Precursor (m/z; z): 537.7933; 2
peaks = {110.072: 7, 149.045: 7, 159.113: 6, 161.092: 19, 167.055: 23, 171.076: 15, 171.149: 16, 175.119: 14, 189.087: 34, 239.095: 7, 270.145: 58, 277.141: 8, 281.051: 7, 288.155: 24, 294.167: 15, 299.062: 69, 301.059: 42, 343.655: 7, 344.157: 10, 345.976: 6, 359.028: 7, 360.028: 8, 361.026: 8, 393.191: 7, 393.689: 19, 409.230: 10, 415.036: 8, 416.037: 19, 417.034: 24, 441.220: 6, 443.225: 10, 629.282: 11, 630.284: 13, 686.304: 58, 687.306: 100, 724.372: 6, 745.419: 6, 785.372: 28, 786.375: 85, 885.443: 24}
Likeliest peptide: TDLGVEAK[GG]K
Conf.: very low, 35%
Alternative assignments: TDLGVEAKK[GG] (very low, 25%); anything else (low, 40%)
The peaks do not settle the modification site.
Ion assignments, assuming the first: 745.419 y6; 189.087 a2

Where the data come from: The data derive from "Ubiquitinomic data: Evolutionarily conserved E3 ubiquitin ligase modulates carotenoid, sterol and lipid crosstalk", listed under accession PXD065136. The sample under study is from Phaffia rhodozyma. Sample conditions: strain: CBS 6938; material: cells; time: 12 h culture; extract: K-ε-GG ubiquitin remnant peptide enrichment. Proteolytic enzyme: trypsin. Recorded with HCD fragmentation (instrument: Q Exactive HF-X).